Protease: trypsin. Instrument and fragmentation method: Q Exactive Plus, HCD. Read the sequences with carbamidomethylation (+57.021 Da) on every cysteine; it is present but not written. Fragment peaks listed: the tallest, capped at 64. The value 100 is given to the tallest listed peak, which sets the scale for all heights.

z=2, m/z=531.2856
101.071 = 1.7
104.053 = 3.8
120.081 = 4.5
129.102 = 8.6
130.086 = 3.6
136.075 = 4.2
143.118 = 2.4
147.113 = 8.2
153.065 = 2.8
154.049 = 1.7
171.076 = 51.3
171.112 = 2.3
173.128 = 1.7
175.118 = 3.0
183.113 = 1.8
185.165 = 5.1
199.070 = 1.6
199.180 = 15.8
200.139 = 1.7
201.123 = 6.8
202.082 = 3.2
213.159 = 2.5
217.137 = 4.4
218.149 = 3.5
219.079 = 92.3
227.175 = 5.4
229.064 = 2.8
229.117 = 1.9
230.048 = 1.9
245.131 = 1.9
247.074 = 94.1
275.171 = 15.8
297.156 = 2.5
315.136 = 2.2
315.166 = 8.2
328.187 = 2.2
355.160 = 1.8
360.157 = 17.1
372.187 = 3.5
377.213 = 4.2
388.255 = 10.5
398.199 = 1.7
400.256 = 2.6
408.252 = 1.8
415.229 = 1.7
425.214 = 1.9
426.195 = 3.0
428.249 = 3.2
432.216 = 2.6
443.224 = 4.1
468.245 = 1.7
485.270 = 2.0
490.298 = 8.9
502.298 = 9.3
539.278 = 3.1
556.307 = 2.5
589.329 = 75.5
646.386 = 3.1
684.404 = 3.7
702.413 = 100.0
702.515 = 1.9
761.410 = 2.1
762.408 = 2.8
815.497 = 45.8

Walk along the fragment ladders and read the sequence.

For precursor m/z 531.2856 and charge 2+: neutral mass 1060.557 Da.

y series, reading in from the C-terminus, initial value water plus a proton (19.018):
y1 147.113: +128.095 = K
y2 218.149: +71.036 = A
y3 275.171: +57.022 = G
y4 388.255: +113.084 = L/I
y5 502.298: +114.043 = N
y6 589.329: +87.031 = S
y7 702.413: +113.084 = L/I
y8 815.497: +113.084 = L/I
The last y ion falls 246.07 short of MH+, which corresponds to a gap consistent with D + M

Take a proton (1.007) as the start and read the b series from the N-terminus:
b2 247.074: +246.067 = a gap consistent with D + M
b3 360.157: +113.083 = L/I

So far the sequence reads <gap 246.067>LLSNLGAK, with masses in place of the unread parts. Read L as L or I.

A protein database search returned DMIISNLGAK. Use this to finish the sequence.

The gap of 246.067 is DM, calculated 246.067.
The whole peptide comes to 1060.559 Da, against 1060.557 measured.

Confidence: confident, 99%
Assignments: 104.053 (immonium M); 129.102 (y1-H2O); 130.086 (y1-NH3); 143.118 (LG-CO internal); 147.113 (y1); 171.112 (LG internal); 199.180 (II-CO internal); 200.139 (y2-H2O); 201.123 (y2-NH3); 202.082 (SN internal); 217.137 (MI-CO internal); 218.149 (y2); 219.079 (a2); 227.175 (II internal); 229.064 (b2-H2O); 245.131 (MI internal); 247.074 (b2); 275.171 (y3); 297.156 (ISN-H2O internal); 315.166 (ISN internal); 360.157 (b3); 372.187 (SNLG internal); 388.255 (y4); 408.252 (y8++); 428.249 (IISN internal); 485.270 (y5-NH3); 502.298 (y5); 589.329 (y6); 684.404 (y7-H2O); 702.413 (y7); 815.497 (y8)